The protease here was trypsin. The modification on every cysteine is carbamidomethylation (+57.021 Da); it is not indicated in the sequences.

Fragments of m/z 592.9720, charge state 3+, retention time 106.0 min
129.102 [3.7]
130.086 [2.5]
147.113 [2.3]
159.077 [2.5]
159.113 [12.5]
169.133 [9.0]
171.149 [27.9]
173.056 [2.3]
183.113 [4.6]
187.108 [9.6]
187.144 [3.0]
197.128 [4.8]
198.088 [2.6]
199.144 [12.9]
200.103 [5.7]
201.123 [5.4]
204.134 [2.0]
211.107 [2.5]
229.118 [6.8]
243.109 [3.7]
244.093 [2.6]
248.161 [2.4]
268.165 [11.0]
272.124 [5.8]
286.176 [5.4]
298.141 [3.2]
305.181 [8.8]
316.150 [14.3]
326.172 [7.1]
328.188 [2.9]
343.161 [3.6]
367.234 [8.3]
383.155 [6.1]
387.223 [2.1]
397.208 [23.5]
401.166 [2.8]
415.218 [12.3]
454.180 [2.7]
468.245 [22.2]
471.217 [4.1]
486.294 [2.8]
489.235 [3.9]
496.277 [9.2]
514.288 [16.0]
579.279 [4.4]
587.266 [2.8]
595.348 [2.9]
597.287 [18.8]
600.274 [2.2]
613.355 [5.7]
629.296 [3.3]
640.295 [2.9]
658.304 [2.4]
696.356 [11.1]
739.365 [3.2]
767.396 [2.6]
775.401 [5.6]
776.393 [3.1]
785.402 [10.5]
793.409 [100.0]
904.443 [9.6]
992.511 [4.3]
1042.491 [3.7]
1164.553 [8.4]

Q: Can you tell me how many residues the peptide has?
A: Its length is 17 residues.

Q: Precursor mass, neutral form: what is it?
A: That works out to 1775.894 Da: (m/z − 1.00728) × 3.

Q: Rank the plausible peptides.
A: VVSVEVGDAQPVEYGTK - 99%

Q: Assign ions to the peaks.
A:
* 147.113 = y1 +K
* 248.161 = y2 +T
* 305.181 = y3 +G
* 468.245 = y4 +Y
* 597.287 = y5 +E
* 696.356 = y6 +V
* 793.409 = y7 +P
* 397.208 = y7^2
* 992.511 = y9 +AQ
* 1164.553 = y11 +GD
* 199.144 = b2 +VV
* 286.176 = b3 +S
* 514.288 = b5 +VE
* 613.355 = b6 +V
* 785.402 = b8 +GD
* 129.102 = y1-H2O
* 130.086 = y1-NH3
* 579.279 = y5-H2O
* 775.401 = y7-H2O
* 904.443 = y8-NH3
* 268.165 = b3-H2O
* 367.234 = b4-H2O
* 496.277 = b5-H2O
* 595.348 = b6-H2O
* 767.396 = b8-H2O
* 171.149 = a2
* 486.294 = a5
* 159.077 = internal GT
* 159.113 = internal VS-CO
* 169.133 = internal PV-CO
* 173.056 = internal GD
* 187.108 = internal VS
* 197.128 = internal PV
* 200.103 = internal AQ
* 201.123 = internal VE-CO
* 211.107 = internal VE-H2O
* 229.118 = internal VE
* 244.093 = internal GDA
* 272.124 = internal VGD
* 298.141 = internal SVE-H2O
* 316.150 = internal SVE
* 326.172 = internal PVE
* 328.188 = internal VEV
* 343.161 = internal VGDA
* 401.166 = internal EVGD
* 415.218 = internal VSVE
* 489.235 = internal PVEY

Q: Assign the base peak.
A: m/z 793.409 is y7: the last 7 residues (PVEYGTK), charge 1+.